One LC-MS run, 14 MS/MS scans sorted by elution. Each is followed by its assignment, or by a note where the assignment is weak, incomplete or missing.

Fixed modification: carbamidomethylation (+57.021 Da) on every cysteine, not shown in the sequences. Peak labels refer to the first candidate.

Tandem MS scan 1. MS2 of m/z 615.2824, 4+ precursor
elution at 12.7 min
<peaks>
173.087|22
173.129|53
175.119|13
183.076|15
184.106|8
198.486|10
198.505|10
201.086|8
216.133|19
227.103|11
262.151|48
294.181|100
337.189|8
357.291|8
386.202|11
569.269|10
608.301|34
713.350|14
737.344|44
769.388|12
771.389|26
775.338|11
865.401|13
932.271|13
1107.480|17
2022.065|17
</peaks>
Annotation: 294.181: y2+, 608.301: y5+, 737.344: y6+, 865.401: y7+, 201.086: b2+, 183.076: b2-H2O+, 713.350: b7-H2O+, 216.133: internal SK
Sequence: EASLSKDM(ox)SEEKNQQEAQDFK
Confidence: 0.90

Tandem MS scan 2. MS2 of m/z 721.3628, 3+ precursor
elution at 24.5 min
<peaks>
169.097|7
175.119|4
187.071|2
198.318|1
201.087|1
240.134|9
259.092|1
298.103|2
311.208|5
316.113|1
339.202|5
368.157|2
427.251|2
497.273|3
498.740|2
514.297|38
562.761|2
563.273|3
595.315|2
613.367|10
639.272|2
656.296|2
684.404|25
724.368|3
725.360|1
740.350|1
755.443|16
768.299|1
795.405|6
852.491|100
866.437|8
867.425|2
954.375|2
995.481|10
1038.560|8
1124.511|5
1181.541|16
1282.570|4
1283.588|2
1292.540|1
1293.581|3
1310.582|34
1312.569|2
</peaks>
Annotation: 175.119: y1+, 514.297: y4+, 613.367: y5+, 684.404: y6+, 755.443: y7+, 852.491: y8+, 1038.560: y10+, 595.315: b5+, 724.368: b6+, 795.405: b7+, 866.437: b8+, 995.481: b9+, 1124.511: b10+, 562.761: b10++, 1181.541: b11+, 1310.582: b12+, 497.273: y4-NH3+, 339.202: b3-H2O+, 1293.581: b12-NH3+, 169.097: internal PA, 187.071: internal EG, 201.087: internal EA, 240.134: internal PAA, 259.092: internal EE, 298.103: internal EEG-H2O, 316.113: internal EEG, 368.157: internal ETH
Sequence: KVETHEAAEEGEPAAVPLER
Confidence: 0.99

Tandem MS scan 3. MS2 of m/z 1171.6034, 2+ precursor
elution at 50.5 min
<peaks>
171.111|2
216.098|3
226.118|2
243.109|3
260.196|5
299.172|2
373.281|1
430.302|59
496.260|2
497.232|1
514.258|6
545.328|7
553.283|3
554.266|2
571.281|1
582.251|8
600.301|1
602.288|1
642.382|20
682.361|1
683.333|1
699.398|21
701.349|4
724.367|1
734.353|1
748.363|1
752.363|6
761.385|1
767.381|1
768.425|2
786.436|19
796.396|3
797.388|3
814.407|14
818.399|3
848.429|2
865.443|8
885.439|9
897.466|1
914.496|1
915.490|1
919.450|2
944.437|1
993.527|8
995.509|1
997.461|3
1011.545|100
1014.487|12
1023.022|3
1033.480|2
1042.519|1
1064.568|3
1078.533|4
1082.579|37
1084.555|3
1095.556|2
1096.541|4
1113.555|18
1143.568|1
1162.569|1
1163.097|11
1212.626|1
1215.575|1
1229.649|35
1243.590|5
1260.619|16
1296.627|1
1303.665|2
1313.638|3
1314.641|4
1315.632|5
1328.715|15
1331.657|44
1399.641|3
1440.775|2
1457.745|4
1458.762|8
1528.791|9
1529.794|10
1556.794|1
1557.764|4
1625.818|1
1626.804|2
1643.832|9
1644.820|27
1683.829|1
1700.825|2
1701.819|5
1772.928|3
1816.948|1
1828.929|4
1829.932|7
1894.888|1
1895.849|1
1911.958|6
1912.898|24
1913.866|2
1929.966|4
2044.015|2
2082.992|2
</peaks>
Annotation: -
Sequence: none found

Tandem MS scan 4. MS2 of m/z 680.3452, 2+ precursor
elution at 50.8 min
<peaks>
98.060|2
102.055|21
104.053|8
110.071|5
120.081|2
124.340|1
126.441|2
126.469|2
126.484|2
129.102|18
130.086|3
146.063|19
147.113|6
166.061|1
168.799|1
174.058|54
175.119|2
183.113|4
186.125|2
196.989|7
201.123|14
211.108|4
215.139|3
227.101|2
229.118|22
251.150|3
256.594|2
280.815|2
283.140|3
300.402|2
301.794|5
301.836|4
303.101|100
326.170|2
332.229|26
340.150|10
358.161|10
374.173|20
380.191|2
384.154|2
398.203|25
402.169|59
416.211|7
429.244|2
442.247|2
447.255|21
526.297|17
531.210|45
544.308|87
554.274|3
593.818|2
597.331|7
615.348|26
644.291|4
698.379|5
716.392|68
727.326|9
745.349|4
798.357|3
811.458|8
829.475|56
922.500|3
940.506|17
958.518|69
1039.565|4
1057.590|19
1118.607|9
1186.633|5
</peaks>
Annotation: -
Sequence: no confident match

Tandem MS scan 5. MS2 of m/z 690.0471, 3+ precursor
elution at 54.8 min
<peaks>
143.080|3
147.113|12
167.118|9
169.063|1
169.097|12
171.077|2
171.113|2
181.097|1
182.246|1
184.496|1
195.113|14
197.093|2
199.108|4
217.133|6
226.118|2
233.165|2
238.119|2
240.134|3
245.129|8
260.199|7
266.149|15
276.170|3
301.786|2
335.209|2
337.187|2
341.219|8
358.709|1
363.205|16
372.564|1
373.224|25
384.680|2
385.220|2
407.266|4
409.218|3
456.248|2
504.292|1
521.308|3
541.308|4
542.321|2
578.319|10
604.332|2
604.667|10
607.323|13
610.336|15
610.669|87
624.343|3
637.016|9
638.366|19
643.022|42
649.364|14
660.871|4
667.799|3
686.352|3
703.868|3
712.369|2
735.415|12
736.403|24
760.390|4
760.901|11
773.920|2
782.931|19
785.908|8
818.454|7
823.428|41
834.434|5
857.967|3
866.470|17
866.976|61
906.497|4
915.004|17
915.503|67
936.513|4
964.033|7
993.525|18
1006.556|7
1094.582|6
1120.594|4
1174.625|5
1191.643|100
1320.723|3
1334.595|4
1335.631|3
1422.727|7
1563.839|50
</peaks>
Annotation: 147.113: y1+, 260.199: y2+, 866.470: y16++, 915.004: y17++, 610.336: y17+++, 169.097: b2+, 240.134: b3+, 337.187: b4+, 735.415: b8+, 857.967: y16-NH3++, 906.497: y17-NH3++
Sequence: APAPLGIDSASQALCRSLLK
Confidence: 0.45

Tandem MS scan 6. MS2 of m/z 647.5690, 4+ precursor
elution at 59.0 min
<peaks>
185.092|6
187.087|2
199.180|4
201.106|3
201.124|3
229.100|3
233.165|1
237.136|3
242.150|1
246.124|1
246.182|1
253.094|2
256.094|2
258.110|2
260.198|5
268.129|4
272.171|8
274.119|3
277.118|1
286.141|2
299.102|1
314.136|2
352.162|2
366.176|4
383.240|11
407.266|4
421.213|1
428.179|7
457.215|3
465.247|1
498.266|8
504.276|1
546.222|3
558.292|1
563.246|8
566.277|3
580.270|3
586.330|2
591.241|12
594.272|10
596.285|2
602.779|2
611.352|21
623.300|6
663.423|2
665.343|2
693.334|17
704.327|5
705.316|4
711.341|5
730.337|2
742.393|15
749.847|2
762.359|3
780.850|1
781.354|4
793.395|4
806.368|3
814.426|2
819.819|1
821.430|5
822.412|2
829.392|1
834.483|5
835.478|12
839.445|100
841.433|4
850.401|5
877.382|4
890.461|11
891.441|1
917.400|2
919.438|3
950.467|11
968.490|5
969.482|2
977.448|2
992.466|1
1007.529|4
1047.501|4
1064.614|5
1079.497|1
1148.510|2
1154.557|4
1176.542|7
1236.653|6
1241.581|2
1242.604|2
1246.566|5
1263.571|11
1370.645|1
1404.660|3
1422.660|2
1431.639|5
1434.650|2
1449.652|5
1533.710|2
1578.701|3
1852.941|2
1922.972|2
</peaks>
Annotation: 246.182: y2+, 383.240: y3+, 498.266: y4+, 611.352: y5+, 742.393: y6+, 839.445: y7+, 968.490: y8+, 1154.557: y9+, 1241.581: y10+, 1370.645: y11+, 749.847: y12++, 711.341: y17+++, 781.354: b20+++, 821.430: y7-H2O+, 822.412: y7-NH3+, 950.467: y8-H2O+, 919.438: y15-NH3++, 268.129: internal PST-H2O, 286.141: internal PST, 352.162: internal DHV, 366.176: internal LDH, 457.215: internal PMLD, 465.247: internal LDHV, 563.246: internal PSTYN, 594.272: internal PMLDH, 693.334: internal PMLDHV
Sequence: GIPSTYNKDLQESWEPMLDHVK
Confidence: 0.99

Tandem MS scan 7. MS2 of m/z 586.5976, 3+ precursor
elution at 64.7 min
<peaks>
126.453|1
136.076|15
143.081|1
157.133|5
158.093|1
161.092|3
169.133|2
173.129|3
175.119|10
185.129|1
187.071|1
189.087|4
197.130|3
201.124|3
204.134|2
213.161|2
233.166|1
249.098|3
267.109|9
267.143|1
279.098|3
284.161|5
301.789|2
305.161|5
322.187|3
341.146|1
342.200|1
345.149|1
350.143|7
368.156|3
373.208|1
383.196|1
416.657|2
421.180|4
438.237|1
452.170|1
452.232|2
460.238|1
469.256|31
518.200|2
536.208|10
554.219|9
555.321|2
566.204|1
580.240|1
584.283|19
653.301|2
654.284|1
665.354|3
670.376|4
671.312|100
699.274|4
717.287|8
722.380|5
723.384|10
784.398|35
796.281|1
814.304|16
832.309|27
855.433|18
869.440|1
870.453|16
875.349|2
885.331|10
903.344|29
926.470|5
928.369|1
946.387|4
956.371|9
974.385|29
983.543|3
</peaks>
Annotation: -
Sequence: none found

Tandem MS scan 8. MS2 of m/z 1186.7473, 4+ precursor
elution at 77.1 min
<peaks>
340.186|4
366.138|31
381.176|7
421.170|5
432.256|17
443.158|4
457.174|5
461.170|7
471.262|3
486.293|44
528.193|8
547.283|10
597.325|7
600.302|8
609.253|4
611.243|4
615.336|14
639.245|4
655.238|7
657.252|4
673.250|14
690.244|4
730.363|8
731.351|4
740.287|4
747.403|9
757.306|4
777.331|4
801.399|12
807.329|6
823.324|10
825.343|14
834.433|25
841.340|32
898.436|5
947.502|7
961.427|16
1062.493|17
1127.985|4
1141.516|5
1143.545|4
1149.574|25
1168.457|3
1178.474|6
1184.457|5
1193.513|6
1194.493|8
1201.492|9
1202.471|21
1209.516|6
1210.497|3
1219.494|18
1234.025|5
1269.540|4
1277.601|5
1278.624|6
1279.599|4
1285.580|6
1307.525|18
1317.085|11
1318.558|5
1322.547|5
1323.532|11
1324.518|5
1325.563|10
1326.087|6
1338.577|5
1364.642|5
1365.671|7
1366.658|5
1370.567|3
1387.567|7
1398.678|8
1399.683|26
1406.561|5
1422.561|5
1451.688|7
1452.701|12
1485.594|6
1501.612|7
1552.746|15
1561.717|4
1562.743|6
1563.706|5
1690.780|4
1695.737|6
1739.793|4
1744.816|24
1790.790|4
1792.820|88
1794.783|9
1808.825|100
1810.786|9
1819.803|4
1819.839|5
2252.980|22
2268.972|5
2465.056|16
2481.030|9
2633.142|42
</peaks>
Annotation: -
Sequence: no confident match
Several fragments fit a peptide of similar m/z: VIAWQHYNESGIYQEWTSSQSDISSIDGLSR, 3+, precursor 1186.22. Ions: 432.256: y4+, 547.283: y5+, 747.403: y7+, 834.433: y8+, 1149.574: y11+, 1398.678: b12+, 1451.688: y14+, 1552.746: y15+

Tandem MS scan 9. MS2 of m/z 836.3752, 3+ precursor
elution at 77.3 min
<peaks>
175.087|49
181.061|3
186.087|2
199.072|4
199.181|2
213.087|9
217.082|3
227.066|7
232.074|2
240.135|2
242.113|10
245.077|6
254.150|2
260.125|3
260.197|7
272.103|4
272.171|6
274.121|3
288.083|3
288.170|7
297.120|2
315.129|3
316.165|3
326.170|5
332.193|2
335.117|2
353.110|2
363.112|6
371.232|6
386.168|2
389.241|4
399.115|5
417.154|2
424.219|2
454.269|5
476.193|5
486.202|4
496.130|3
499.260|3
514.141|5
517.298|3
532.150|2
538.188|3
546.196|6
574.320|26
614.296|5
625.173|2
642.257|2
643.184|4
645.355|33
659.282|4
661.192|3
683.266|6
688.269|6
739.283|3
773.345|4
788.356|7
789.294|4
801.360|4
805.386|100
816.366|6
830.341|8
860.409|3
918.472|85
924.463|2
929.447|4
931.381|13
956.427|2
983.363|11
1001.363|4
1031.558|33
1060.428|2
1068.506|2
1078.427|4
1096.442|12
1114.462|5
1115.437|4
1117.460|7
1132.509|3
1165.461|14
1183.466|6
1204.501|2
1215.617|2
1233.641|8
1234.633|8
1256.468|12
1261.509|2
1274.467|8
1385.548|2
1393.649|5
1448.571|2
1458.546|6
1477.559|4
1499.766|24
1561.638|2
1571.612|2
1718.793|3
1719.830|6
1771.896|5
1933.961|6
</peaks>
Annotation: -
Sequence: no reliable match

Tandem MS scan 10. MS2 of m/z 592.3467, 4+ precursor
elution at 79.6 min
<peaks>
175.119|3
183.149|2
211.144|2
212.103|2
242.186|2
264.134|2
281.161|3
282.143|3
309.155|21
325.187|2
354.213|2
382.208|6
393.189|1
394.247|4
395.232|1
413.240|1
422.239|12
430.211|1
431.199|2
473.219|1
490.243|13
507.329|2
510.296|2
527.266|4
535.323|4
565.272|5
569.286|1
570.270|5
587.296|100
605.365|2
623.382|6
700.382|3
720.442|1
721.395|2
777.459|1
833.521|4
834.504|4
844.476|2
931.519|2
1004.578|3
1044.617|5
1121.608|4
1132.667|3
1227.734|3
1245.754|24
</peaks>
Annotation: 175.119: y1+, 393.189: y3+, 490.243: y4+, 587.296: y5+, 700.382: y6+, 1121.608: y10+, 242.186: b2+, 623.382: b6+, 720.442: b7+, 833.521: b8+, 1132.667: b11+, 1245.754: b12+, 777.459: b15++, 473.219: y4-NH3+, 569.286: y5-H2O+, 570.270: y5-NH3+, 605.365: b6-H2O+, 1227.734: b12-H2O+, 183.149: internal PL-CO, 211.144: internal PL, 212.103: internal PN, 264.134: internal PPS-H2O, 282.143: internal PPS, 309.155: internal PPN, 325.187: internal QVP, 382.208: internal PGQV, 413.240: internal LPTT, 422.239: internal LPPN, 535.323: internal PPNLI
Sequence: LKPGQVPLPTTLPPNLIPPSMR
Confidence: 0.99

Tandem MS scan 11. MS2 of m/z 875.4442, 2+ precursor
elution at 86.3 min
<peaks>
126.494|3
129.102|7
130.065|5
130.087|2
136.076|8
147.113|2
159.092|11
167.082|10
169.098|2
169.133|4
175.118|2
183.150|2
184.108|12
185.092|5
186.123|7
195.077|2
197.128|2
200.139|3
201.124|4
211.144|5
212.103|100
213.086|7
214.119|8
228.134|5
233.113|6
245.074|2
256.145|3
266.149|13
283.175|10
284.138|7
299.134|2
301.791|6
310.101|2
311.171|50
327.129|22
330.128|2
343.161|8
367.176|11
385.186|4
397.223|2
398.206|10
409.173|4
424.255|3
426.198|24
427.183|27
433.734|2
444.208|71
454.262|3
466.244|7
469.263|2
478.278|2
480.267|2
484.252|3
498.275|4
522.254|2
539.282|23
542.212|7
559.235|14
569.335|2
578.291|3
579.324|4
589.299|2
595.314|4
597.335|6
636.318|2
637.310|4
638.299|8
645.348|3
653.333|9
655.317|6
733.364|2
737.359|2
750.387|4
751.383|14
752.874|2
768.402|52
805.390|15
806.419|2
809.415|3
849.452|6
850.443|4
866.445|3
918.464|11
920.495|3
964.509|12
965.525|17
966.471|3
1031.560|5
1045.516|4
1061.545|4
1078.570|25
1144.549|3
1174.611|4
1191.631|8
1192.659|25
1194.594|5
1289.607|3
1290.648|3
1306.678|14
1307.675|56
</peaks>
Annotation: -
Sequence: no reliable match

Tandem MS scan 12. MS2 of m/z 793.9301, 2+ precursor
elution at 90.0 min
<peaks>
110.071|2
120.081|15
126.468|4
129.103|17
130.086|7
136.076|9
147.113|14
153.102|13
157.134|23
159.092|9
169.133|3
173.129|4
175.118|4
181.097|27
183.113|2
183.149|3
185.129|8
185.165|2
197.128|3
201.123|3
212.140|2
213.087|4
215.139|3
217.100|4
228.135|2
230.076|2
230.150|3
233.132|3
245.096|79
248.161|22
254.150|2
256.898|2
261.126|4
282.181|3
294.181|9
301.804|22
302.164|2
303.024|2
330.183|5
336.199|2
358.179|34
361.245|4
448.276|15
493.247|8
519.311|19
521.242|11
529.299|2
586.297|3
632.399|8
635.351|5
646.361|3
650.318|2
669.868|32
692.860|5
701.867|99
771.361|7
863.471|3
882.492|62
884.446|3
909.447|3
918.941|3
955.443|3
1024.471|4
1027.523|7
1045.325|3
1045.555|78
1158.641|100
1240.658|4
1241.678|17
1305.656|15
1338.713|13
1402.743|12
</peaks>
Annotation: 147.113: y1+, 248.161: y2+, 361.245: y3+, 448.276: y4+, 519.311: y5+, 632.399: y6+, 882.492: y8+, 1045.555: y9+, 1158.641: y10+, 1305.656: y11+, 1402.743: y12+, 701.867: y12++, 185.129: b2+, 282.181: b3+, 129.103: y1-H2O+, 130.086: y1-NH3+, 230.150: y2-H2O+, 1241.678: y11-CH4SO+, 669.868: y12-CH4SO++, 692.860: y12-H2O++, 157.134: a2+, 173.129: internal SL-CO, 183.113: internal SL-H2O, 197.128: internal LT-H2O, 201.123: internal SL, 215.139: internal LT, 217.100: internal PM(ox)-CO, 233.132: internal M(ox)L-CO, 245.096: internal PM(ox), 261.126: internal M(ox)L, 358.179: internal LPM(ox), 521.242: internal PM(ox)LY, 136.076: imm(Y)
Sequence: ALPM(ox)LYSYLASLTK
Confidence: 0.99

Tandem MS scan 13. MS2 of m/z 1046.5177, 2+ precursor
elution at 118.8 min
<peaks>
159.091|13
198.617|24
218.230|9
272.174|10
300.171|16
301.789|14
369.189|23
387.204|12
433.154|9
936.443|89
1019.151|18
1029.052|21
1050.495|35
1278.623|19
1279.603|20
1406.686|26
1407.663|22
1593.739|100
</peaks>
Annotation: -
Sequence: no peptide assigned

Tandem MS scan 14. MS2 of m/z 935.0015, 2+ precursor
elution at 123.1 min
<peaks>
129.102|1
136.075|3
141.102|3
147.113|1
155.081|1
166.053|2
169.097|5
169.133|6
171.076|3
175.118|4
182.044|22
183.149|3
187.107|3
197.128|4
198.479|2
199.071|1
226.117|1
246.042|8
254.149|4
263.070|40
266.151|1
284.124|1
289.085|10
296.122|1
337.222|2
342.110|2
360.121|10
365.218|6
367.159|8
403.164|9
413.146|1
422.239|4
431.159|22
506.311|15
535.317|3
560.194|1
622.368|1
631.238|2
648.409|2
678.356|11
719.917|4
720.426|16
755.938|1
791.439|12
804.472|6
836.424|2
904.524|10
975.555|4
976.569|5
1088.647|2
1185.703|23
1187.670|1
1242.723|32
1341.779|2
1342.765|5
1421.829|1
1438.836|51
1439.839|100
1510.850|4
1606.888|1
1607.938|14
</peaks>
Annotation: -
Sequence: unidentified

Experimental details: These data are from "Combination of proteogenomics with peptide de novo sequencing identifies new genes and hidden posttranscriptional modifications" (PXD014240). This one is from Sordaria macrospora. Conditions of this sample: strain: R19027 (wild type); genotype: wild type; genome: PRJNA391581; material: mycelium; time: 7 days; medium: BMM liquid medium; method: trypsin digestion, pH 8. Digested with trypsin.